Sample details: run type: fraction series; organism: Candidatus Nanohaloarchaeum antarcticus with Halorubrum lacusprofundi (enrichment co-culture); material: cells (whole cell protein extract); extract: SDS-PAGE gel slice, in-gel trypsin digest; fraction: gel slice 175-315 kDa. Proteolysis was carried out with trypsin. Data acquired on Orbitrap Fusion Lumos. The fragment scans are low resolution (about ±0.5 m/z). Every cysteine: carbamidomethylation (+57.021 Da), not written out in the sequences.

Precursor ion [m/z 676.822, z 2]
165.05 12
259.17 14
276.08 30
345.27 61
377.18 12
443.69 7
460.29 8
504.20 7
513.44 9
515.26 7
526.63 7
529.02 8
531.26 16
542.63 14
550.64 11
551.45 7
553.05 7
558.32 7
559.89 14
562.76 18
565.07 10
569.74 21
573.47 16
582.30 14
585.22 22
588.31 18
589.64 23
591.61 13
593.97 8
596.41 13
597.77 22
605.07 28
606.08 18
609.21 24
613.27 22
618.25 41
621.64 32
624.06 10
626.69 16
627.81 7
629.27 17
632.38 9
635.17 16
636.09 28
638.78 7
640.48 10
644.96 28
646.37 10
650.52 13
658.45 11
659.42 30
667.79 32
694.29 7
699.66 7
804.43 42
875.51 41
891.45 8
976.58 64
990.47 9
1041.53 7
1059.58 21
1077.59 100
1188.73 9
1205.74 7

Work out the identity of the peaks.
* 345.27 = y3+ +PTK
* 588.31 = y6+ +GSV
* 804.43 = y8+ +ES
* 875.51 = y9+ +A
* 976.58 = y10+ +T
* 1077.59 = y11+ +T
* 1205.74 = y12+ +Q
* 276.08 = b2+ +M[Oxidation]Q
* 377.18 = b3+ +T
* 513.44 = y5-H2O+
* 1059.58 = y11-H2O+
* 259.17 = b2-NH3+
* 460.29 = b4-H2O+
* 891.45 = b9-H2O+
* 990.47 = b10-H2O+
* 531.26 = b5-H2O+ or y5+
* 667.79 = p-H2O++

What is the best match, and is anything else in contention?
M[Oxidation]QTTAESGSVPTK
Confidence: 0.99

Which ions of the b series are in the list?
b2 and b3.

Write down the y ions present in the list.
y3, y6, y8, y9, y10, y11 and y12.

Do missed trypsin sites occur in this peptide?
No, none.